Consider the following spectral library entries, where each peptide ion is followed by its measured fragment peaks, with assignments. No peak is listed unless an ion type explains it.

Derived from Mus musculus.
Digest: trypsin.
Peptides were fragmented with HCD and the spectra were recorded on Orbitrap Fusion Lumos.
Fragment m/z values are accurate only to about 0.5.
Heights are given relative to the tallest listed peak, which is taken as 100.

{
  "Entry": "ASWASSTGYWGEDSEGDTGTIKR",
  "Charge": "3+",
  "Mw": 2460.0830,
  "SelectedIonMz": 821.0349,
  "ms2": {"136.06": [13.48, "immonium Y"], "175.14": [13.30, "y1"], "208.99": [19.25, "y3^2 or b4^2"], "327.14": [22.33, "b3-18"], "338.16": [11.25, "y6^2"], "345.25": [15.05, "b3"], "532.46": [6.54, "y10^2"], "675.50": [13.80, "y6"], "683.04": [19.21, "y13^2 or y19^3"], "815.13": [41.21, "prec-18^3"], "885.97": [33.01, "y16^2"], "936.61": [23.91, "y17^2"], "979.85": [25.19, "y18^2"], "1023.68": [100.00, "y19^2 or b20^2"], "1050.05": [15.05, "y20-18^2"], "1059.11": [58.25, "y20^2"], "1151.93": [8.60, "y21^2"], "1178.66": [9.78, "y11"], "1364.68": [8.20, "y13"]}
}
ID confidence: 99%